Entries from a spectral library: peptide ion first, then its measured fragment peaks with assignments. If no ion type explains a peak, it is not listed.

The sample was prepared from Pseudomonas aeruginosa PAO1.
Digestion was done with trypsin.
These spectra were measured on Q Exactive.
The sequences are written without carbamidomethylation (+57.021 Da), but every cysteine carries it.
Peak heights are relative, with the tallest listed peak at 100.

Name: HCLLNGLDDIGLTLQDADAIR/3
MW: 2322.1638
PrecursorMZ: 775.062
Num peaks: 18
171.11 14 GL internal
175.12 62 y1
187.07 14 DA internal
187.14 31 LT-CO internal
201.12 25 LD-CO internal
215.14 13 LT internal
229.12 13 LD internal
298.10 22 b2
359.24 53 y3
524.27 24 b4
545.30 32 y5
660.33 67 y6
695.33 53 b6
788.39 100 y7
1002.52 65 y9
1038.46 66 b9
1172.62 79 y11
1208.56 23 b11
Conf.: firm, 99%

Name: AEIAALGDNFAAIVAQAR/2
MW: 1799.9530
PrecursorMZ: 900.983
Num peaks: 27
173.09 4 a2
175.12 8 y1
183.08 4 b2-H2O
185.13 12 IA internal
200.10 4 AQ internal
201.09 26 b2
246.16 4 y2
256.16 19 IAA internal
296.16 4 b3-H2O
314.17 27 b3
374.21 5 y3
385.21 27 b4
428.25 7 a5
445.25 16 y4
456.24 27 b5
544.32 24 y5
657.40 15 y6
728.44 23 y7
799.48 24 y8
946.54 6 y9
1060.58 20 y10
1175.60 19 y11
1215.61 8 y12-NH3
1232.64 100 y12
1345.72 48 y13
1416.76 23 y14
1487.78 13 y15
Conf.: firm, 99%